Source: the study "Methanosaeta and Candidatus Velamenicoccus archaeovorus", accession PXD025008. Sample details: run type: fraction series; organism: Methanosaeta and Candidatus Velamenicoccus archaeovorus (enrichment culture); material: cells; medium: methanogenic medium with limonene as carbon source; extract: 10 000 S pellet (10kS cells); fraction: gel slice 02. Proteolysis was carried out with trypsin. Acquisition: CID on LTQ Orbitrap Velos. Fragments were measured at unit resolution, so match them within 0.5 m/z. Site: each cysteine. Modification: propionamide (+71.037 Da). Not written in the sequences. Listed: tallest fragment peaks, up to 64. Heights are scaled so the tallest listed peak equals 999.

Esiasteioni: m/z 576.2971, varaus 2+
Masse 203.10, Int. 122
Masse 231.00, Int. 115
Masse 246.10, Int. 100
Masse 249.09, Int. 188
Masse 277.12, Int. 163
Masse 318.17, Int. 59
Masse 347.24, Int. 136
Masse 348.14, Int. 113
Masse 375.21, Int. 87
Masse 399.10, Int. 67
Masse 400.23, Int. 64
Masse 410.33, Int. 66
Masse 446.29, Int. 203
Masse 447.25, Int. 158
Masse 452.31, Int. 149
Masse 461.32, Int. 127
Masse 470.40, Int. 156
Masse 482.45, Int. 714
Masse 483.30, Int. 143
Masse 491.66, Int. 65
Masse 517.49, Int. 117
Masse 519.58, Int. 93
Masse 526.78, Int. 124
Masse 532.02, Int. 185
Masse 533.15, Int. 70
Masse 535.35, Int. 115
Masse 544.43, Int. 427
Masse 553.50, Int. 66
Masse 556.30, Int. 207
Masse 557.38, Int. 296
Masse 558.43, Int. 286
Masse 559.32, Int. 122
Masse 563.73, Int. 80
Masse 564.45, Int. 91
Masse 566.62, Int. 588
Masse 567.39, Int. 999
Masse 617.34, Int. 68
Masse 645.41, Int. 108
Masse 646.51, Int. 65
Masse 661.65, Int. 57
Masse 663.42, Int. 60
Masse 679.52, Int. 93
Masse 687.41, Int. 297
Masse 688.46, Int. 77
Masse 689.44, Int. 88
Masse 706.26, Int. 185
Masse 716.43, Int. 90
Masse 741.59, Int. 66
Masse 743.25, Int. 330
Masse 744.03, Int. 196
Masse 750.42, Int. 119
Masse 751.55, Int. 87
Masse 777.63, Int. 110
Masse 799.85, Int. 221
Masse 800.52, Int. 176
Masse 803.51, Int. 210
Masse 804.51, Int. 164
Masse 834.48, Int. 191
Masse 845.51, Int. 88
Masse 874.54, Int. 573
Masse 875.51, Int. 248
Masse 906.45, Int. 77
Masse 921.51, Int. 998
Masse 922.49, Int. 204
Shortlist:
* VMSFIQAEAR, very high, 99%
Molecular formula: C50H82N14O15S; Theoretical neutral mass: 1150.5805 Da; Precursor error: -0.7 ppm; Bond coverage: 7 of 9; Precursor neutral mass: 1150.580 Da
Fragment ions:
203.10	a2
231.00	b2
246.10	y2
318.17	b3
375.21	y3
446.29	y4
461.32	y8++
526.78	y9++
556.30	y5-H2O
567.39	prec-H2O++
687.41	y6
689.44	b6-NH3
834.48	y7
906.45	b8
921.51	y8
922.49	y8 M+1